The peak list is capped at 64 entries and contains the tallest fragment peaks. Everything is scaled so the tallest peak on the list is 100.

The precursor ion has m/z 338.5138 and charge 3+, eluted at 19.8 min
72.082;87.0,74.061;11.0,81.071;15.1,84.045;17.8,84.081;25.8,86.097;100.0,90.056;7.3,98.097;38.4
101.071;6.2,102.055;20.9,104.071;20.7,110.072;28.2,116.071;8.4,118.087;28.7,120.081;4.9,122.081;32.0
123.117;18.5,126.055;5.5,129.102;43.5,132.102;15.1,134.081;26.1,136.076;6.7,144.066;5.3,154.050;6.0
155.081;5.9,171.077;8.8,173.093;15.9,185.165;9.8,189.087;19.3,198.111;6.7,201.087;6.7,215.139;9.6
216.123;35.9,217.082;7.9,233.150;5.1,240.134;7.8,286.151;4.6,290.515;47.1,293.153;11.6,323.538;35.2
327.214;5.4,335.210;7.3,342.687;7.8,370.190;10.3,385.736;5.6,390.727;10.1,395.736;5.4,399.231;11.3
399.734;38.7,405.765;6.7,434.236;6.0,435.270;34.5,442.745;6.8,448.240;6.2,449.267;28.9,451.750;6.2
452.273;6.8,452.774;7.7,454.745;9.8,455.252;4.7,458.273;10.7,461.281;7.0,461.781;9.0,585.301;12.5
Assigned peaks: immonium V (72.082) | immonium T (74.061) | immonium E-H2O (84.045) | immonium K-NH3 (84.081) | immonium L/I (86.097) | y1+ (90.056) | immonium E (102.055) | immonium H (110.072) | y2-H2O+ (173.093) | a2+ (189.087) | b2+ (217.082) | y5++ (293.153) | y6++ (342.687) | y7++ (399.231) | y4+ (448.240) | y8-H2O++ (454.745) | y5+ (585.301)
Suggested sequence: SELVHKETA
Confidence: 99%
PTMs: none
Elemental formula: C43H72N12O16
Theoretical neutral mass: 1012.5189 Da
Precursor error: +0.6 ppm
Bond coverage: 5 of 8
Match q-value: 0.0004
Source protein: SH3 domain-binding protein 5 (SH3BP5, O60239)
Position in protein: 176-184
Taxon: Homo sapiens
Neutral mass: 1012.520 Da

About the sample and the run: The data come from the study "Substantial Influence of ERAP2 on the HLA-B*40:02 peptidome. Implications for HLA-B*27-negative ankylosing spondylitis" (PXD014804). Sample: Homo sapiens. Recorded for this sample: strain: HMy2.C1R transfected with HLA-B*40:02; material: B lymphoblastoid cells; extract: HLA class I-bound peptides (W6/32 immunoaffinity, acid elution). Digestion: none; peptides measured without protease treatment. Fragment spectra were generated by HCD and measured on Q Exactive.